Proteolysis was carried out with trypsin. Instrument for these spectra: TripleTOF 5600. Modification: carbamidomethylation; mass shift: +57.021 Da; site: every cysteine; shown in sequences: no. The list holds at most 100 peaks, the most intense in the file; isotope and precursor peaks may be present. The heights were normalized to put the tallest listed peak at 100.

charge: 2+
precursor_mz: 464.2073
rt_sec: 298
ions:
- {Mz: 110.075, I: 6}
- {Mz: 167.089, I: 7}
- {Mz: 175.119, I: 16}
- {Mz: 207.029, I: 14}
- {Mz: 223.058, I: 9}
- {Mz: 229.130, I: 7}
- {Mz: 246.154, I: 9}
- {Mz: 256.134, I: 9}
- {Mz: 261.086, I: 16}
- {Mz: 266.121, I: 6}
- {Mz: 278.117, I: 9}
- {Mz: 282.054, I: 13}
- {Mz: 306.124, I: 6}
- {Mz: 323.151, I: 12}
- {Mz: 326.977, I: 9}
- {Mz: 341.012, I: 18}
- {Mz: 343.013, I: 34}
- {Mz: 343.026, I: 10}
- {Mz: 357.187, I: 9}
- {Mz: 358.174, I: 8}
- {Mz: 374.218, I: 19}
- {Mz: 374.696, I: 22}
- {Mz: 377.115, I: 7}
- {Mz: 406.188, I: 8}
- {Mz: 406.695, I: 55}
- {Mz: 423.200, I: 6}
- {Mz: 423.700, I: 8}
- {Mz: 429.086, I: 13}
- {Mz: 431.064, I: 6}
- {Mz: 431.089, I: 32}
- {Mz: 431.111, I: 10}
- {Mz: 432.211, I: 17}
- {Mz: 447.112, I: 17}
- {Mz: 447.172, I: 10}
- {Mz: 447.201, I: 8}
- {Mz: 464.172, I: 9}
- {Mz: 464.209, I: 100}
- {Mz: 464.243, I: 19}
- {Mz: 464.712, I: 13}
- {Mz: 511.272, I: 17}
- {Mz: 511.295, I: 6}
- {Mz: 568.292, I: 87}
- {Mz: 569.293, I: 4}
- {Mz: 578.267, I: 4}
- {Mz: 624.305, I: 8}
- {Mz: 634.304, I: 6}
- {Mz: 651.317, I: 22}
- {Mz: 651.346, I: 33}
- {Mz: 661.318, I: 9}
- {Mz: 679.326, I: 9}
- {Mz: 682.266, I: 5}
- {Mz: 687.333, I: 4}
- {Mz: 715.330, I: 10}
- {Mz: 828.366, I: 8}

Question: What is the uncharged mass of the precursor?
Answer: Multiplying (m/z − 1.00728) by 2 gives a neutral mass of 926.400 Da.

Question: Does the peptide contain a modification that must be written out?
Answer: Yes, list oxidation on M3.

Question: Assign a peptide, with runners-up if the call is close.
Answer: DPM(+15.99)GHQAR 99%

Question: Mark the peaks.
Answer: 175.119 y1; 229.130 y2-NH3; 246.154 y2; 357.187 y3-NH3; 358.174 y6 2+; 374.218 y3; 374.696 y7-CH4SO 2+; 406.695 y7 2+; 432.211 precursor-CH4SO 2+; 464.209 precursor 2+; 464.712 precursor 2+ isotope; 511.272 y4; 568.292 y5; 569.293 y5 isotope; 682.266 b6; 715.330 y6

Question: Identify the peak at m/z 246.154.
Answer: The signal at m/z 246.154 is annotated y2: the last 2 residues (AR), charge 1+.

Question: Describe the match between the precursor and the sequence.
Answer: Referenced to the computed m/z of 464.2087, the error is -3.0 ppm.

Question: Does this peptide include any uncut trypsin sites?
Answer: None present.